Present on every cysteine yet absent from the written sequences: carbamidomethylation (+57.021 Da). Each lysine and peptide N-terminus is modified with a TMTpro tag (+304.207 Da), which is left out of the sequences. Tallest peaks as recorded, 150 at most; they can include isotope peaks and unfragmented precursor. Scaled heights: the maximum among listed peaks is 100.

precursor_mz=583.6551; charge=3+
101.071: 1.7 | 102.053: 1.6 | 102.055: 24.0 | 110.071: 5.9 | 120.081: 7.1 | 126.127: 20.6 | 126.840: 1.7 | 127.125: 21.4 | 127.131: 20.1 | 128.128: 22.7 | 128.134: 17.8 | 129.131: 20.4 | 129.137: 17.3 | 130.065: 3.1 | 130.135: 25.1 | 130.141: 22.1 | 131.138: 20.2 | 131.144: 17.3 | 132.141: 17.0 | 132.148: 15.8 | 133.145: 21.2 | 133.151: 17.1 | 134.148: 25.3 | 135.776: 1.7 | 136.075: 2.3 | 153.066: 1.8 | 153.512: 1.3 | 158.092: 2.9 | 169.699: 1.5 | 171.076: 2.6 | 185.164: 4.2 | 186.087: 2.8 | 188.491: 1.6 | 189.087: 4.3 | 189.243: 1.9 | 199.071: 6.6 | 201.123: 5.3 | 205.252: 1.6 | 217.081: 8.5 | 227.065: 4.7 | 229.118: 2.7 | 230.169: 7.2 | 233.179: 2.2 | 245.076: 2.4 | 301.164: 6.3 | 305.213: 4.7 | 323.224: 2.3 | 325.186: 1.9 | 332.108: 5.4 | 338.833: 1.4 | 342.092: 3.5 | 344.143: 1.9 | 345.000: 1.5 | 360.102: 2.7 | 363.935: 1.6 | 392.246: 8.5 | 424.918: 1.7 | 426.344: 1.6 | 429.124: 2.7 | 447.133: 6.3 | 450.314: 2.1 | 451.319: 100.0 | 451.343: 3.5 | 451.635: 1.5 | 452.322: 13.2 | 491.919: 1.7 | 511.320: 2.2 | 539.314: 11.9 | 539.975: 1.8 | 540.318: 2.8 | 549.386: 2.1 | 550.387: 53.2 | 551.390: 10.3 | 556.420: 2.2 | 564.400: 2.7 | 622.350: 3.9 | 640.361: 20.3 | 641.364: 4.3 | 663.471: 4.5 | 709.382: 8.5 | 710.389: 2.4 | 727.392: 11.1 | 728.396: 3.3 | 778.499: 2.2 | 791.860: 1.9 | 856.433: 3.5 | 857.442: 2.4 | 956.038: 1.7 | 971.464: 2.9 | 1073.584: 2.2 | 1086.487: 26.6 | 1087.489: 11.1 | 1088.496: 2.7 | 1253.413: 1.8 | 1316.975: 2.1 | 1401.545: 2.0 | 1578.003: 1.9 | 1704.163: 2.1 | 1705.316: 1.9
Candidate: SFTSEDDLVK
Estimated confidence: 0.99
Mods: only the fixed ones
Elemental formula: C65[13C]14H127N13[15N]4O26
Share of listed intensity explained: 88%
Bonds covered: 9 of 9
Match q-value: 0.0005
Taxon: Homo sapiens
Measured neutral mass: 1747.943 Da
Residues the ladder does not order: none
Peak annotations: 451.319: y1 | 550.387: y2 | 1086.487: b7 | 134.148: tag reporter | 130.135: tag reporter | 102.055: immonium E | 128.128: tag reporter | 130.141: tag reporter | 127.125: tag reporter | 133.145: tag reporter | 126.127: tag reporter | 129.131: tag reporter | 640.361: b3 | 131.138: tag reporter | 127.131: tag reporter | 128.134: tag reporter | 131.144: tag reporter | 129.137: tag reporter | 133.151: tag reporter | 132.141: tag reporter | 132.148: tag reporter | 452.322: y1 13C | 539.314: b2 | 727.392: b4 | 1087.489: b7 13C | 551.390: y2 13C | 392.246: b1 | 709.382: b4-H2O | 217.081: int. SE | 120.081: immonium F | 199.071: int. SE-H2O | 447.133: int. SEDD | 332.108: int. SED | 201.123: int. DL-CO | 305.213: cleaved tag | 227.065: int. ED-H2O | 663.471: y3 | 641.364: b3 13C | 189.087: int. TS | 622.350: b3-H2O | 856.433: b5 | 342.092: int. EDD-H2O | 728.396: b4 13C | 971.464: b6 | 540.318: b2 13C | 229.118: int. DL | 360.102: int. EDD | 1088.496: b7 13C2 | 171.076: int. TS-H2O | 710.389: b4-H2O 13C | 857.442: b5 13C | 245.076: int. ED | 778.499: y4 | 511.320: a2 | 344.143: int. DDL

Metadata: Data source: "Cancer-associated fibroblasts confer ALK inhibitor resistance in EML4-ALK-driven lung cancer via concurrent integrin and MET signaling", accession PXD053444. The sample under study is from Homo sapiens. The sample: run type: fraction series; extract: whole proteome (no phospho-enrichment); tmt channels: vehicle (DMSO) or ALK inhibitor (AL1), monoculture or coculture with fibroblasts, 4 replicates each; fraction: 11. enzyme=trypsin. Fragment spectra were generated by HCD and measured on Q Exactive.